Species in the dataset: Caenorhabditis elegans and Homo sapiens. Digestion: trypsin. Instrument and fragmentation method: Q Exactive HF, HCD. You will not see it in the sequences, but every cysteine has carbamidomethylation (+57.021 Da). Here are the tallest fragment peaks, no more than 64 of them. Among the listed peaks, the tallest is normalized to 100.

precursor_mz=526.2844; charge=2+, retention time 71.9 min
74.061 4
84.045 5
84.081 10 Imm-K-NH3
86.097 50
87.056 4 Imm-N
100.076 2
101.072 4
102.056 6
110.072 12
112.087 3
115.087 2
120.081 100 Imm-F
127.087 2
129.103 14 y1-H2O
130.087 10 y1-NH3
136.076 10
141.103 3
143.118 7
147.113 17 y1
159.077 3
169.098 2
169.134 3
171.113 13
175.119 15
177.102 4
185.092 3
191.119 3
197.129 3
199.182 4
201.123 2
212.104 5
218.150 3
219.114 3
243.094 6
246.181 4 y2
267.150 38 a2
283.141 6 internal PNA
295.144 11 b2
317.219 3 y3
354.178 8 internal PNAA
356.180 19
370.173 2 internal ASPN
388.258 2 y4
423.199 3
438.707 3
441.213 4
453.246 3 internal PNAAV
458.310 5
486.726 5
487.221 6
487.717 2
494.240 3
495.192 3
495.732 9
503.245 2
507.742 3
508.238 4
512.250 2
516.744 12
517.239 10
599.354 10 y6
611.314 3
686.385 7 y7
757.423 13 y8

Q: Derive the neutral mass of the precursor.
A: 1050.554 Da. Working: subtract the proton mass 1.00728 from the m/z, then multiply by 2.

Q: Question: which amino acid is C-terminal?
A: Lysine (K)

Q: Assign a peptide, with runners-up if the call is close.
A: {"FFASPNAAVK": "firm, 99%"}

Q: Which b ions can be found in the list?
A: b2.

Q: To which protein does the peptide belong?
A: Neuroglian (sax-7, Q53U87, Caenorhabditis elegans), residues 469 to 478.

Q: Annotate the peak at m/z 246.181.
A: At m/z 246.181: y2, corresponding to the last 2 residues (VK), charge 1+.